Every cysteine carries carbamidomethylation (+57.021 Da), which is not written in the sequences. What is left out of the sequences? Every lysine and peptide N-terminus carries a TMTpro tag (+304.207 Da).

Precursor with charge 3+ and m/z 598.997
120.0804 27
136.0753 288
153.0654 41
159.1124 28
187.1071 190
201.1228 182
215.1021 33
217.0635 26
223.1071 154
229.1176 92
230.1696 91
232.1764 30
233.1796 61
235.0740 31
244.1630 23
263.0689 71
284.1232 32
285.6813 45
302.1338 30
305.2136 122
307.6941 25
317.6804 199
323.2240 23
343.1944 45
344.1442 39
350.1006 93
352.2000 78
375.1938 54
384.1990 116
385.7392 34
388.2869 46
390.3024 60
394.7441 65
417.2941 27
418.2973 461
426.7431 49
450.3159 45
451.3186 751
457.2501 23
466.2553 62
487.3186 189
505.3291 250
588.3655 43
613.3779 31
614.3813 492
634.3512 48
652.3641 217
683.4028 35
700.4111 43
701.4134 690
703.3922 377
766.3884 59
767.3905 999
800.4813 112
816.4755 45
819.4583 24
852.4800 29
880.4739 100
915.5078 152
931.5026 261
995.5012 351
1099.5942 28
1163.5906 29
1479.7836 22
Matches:
1. LSM(ox)DIDVSYK	99%
Mods: oxidation on M3
Formula: C67[13C]14H133N13[15N]4O25S
Intensity explained: 82%
Bonds covered: 9 of 9
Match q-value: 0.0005
From protein: Complement C5 (C5, P01031)
Residues: 1309-1318
Residues the ladder does not order: none
Peaks accounted for:
120.0804 27 ?
136.0753 288 imm. Y
153.0654 41 ?
159.1124 28 int(VS-28)
187.1071 190 int(VS)
201.1228 182 int(DI-28)
215.1021 33 int(DV)
217.0635 26 int(SM(ox)-18)
223.1071 154 ?
229.1176 92 int(DI)
230.1696 91 ?
232.1764 30 ?
233.1796 61 ?
235.0740 31 int(SM(ox))
244.1630 23 ?
263.0689 71 int(M(ox)D)
284.1232 32 int(DVS-18)
285.6813 45 ?
302.1338 30 int(DVS)
305.2136 122 cleaved tag
307.6941 25 y2^2
317.6804 199 ?
323.2240 23 ?
343.1944 45 ?
344.1442 39 int(DID)
350.1006 93 int(SM(ox)D)
352.2000 78 ?
375.1938 54 ?
384.1990 116 ?
385.7392 34 ?
388.2869 46 ?
390.3024 60 a1
394.7441 65 ?
417.2941 27 ?
418.2973 461 b1
426.7431 49 ?
450.3159 45 ?
451.3186 751 y1
457.2501 23 ?
466.2553 62 ?
487.3186 189 b2-18
505.3291 250 b2
588.3655 43 b3-64
613.3779 31 ?
614.3813 492 y2
634.3512 48 b3-18
652.3641 217 b3
683.4028 35 y3-18
700.4111 43 ?
701.4134 690 y3
703.3922 377 b4-64
766.3884 59 ?
767.3905 999 b4
800.4813 112 y4
816.4755 45 b5-64
819.4583 24 ?
852.4800 29 a5
880.4739 100 b5
915.5078 152 y5
931.5026 261 b6-64
995.5012 351 b6
1099.5942 28 ?
1163.5906 29 b8-18
1479.7836 22 ?

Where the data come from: Species: Homo sapiens. Digestion was done with trypsin. Measured on Orbitrap Exploris 480 (HCD).